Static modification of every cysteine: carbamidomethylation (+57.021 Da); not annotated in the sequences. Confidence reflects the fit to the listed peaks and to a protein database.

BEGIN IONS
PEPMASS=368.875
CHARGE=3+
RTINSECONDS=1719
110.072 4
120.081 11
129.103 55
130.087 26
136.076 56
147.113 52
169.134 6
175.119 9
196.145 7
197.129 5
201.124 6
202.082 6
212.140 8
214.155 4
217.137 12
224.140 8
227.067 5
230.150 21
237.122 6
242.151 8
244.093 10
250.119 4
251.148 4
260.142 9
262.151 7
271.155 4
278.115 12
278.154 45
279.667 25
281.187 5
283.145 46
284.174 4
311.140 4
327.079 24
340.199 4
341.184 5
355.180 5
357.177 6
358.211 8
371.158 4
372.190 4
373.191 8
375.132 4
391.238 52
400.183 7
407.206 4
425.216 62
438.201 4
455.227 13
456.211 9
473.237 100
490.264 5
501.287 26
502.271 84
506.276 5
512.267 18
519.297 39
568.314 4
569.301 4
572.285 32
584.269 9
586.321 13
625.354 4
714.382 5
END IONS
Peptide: TKQDIQIMK, almost certain
Modifications: none | Formula: C47H85N13O15S | Theoretical neutral mass: 1103.6009 Da | Intensity explained: 58% | Cleavages seen: 7 of 8 | Protein's organism: Homo sapiens | Precursor neutral mass: 1103.603 Da
Interpreted peaks: {"147.113": "y1", "278.154": "y2", "391.238": "y3", "519.297": "y4", "230.150": "b2", "358.211": "b3", "473.237": "b4", "237.122": "b4^2+", "586.321": "b5", "714.382": "b6", "129.103": "y1-18", "130.087": "y1-17", "260.142": "y2-18", "501.287": "y4-18", "502.271": "y4-17", "212.140": "b2-18", "340.199": "b3-18", "341.184": "b3-17", "455.227": "b4-18", "456.211": "b4-17", "568.314": "b5-18", "214.155": "int IQ-28", "242.151": "int IQ", "244.093": "int QD", "357.177": "int QDI", "372.190": "int KQD", "373.191": "int QIM"}

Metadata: The sample derives from Homo sapiens. Proteins were cut into peptides with trypsin. Fragmented by HCD.